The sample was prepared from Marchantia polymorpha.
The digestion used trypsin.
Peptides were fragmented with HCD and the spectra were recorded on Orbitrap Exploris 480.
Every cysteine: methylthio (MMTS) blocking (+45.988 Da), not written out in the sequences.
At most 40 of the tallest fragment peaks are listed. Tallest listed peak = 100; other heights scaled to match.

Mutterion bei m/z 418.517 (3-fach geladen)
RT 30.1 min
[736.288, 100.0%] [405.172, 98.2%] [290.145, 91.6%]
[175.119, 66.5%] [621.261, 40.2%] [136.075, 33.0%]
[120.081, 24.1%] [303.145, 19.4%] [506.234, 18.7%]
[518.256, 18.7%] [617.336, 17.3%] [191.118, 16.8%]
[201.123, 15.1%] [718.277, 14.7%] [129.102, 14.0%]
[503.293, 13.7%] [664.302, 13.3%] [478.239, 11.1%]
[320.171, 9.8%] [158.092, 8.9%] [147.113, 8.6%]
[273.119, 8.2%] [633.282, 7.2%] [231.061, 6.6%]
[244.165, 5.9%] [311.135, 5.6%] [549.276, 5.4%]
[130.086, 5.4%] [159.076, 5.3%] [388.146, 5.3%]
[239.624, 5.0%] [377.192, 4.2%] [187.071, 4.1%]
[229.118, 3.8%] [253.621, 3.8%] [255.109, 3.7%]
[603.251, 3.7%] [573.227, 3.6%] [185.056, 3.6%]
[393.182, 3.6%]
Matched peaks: 175.12 y1 +R, 290.15 y2 +D, 405.17 y3 +D, 518.26 y4 +L, 633.28 y5 +D, 320.17 b2 +YR, 377.19 b3 +G, 506.23 b4 +E, 253.62 b4++, 621.26 b5 +D, 311.14 b5++, 736.29 b6 +D, 158.09 y1-NH3, 273.12 y2-NH3, 388.15 y3-NH3, 303.15 b2-NH3, 603.25 b5-H2O, 718.28 b6-H2O, 478.24 a4, 159.08 int GE-CO, 187.07 int GE, 201.12 int DL-CO, 229.12 int DL, 231.06 int DD, 136.08 imm. Y
Possible sequences:
* YRGEDDLDDR 99%
Chemical formula: C50H76N16O22 | Calculated mass: 1252.5320 Da | Share of listed intensity explained: 81% | Cleavages seen: 8 of 9 | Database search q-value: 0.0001 | Neutral mass: 1252.529 Da